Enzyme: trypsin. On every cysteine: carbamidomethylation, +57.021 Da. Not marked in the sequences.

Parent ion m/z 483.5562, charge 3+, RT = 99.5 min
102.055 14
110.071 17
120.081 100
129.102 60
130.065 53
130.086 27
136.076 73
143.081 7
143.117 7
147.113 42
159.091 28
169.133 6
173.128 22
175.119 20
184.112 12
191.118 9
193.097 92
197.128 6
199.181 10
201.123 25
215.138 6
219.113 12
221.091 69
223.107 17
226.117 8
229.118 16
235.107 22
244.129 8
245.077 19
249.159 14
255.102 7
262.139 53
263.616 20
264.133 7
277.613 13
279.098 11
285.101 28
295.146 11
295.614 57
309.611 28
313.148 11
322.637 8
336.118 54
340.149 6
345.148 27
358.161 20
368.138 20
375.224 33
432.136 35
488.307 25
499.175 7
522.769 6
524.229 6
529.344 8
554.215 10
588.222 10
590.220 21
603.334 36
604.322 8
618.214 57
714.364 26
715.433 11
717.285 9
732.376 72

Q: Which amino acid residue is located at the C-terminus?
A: Residue: lysine (K).

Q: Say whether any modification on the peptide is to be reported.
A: Yes, the peptide is modified: oxidation on M1 and oxidation on M3.

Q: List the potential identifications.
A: M(+15.99)HM(+15.99)WVEDLLDK (high)

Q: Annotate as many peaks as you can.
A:
102.055: imm(E)
110.071: imm(H)
129.102: y_1-18
130.086: y_1-17
147.113: y_1
159.091: imm(W)
244.129: y_2-18
262.139: y_2
285.101: b_2
309.611: b_4^2
340.149: int EDL-18
358.161: int EDL
368.138: b_3-64
375.224: y_3
432.136: b_3
488.307: y_4
554.215: b_4-64
590.220: a_4
603.334: y_5
618.214: b_4
714.364: y_6-18
717.285: b_5
732.376: y_6

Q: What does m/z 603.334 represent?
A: Identity of m/z 603.334: y_5 - the last 5 residues (DLLDK), charge 1+.

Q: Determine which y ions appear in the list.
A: y1, y2, y3, y4, y5 and y6.

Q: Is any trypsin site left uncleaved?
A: No.

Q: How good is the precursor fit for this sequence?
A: Referenced to the computed m/z of 483.5565, the error is -0.6 ppm.